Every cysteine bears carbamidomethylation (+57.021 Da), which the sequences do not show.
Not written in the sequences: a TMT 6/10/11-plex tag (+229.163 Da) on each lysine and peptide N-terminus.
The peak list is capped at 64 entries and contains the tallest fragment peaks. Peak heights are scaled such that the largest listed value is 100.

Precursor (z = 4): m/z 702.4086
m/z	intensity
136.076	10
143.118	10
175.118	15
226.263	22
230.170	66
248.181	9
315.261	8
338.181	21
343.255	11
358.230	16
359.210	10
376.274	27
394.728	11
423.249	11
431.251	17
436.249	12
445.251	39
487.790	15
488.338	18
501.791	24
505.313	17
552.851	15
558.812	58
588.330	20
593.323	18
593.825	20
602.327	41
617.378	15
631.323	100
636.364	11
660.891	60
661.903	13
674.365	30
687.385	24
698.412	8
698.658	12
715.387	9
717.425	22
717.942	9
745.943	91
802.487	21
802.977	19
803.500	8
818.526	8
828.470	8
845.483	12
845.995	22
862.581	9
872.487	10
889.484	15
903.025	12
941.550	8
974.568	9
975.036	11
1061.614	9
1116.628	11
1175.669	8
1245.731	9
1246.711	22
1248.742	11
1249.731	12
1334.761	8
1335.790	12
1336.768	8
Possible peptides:
* RTTEATLNSLGISEELKEK - 0.99
Calculated monoisotopic mass: 2805.6056 Da; Mass error: -0.1 ppm; Bonds covered: 15 of 18; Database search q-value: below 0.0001; Protein's organism: Homo sapiens; Precursor neutral mass: 2805.605 Da; Residues whose order the peaks leave open: R1-E4
Assigned peaks:
- y1, 376.274
- y2, 505.313
- y3, 862.581
- y4^2, 488.338
- y5^2, 552.851
- y6^2, 617.378
- y7^2, 660.891
- y8^2, 717.425
- y9^2, 745.943
- y10^2, 802.487
- y11^2, 845.995
- y12^2, 903.025
- b4^2, 359.210
- b5^2, 394.728
- b6, 889.484
- b6^2, 445.251
- b7^2, 501.791
- b8, 1116.628
- b8^2, 558.812
- b9^2, 602.327
- b11^2, 687.385
- b6-H2O^2, 436.249
- b9-H2O^2, 593.323
- b9-NH3^2, 593.825
- intact tag, 230.170

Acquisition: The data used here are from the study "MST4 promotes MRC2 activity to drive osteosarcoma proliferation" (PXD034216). Taxon: Homo sapiens. Proteolysis: trypsin. Note that the data were acquired on Orbitrap Fusion with HCD fragmentation.